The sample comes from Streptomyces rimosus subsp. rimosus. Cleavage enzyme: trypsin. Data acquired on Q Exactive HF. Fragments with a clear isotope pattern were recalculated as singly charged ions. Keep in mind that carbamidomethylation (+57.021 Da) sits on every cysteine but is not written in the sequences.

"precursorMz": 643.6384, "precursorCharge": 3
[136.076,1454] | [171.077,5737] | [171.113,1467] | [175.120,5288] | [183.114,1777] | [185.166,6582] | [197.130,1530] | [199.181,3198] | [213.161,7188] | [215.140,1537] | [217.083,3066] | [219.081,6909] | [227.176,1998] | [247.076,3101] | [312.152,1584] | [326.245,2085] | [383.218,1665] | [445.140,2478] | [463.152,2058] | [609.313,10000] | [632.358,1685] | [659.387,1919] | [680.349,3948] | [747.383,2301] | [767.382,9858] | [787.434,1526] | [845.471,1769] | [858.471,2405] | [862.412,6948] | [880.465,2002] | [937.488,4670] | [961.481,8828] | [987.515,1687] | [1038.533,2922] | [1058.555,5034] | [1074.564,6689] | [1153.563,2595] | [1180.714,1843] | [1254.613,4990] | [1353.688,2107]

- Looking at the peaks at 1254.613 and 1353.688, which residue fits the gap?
  The spacing of 99.075 matches valine (V), whose residue mass is 99.068.

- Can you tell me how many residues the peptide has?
  Its length is 18 residues.

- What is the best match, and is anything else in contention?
  DMDTIVTDTGLSAPEAHR (0.99)

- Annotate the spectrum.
  175.120 is y1; 383.218 is y3; 609.313 is y5; 680.349 is y6; 767.382 is y7; 880.465 is y8; 937.488 is y9; 1038.533 is y10; 1153.563 is y11; 1254.613 is y12; 1353.688 is y13; 247.076 is b2; 463.152 is b4; 445.140 is b4-H2O; 219.081 is a2; 171.113 is int GL; 185.166 is int IV-CO; 197.130 is int TI-H2O; 213.161 is int IV; 215.140 is int TI; 217.083 is int DT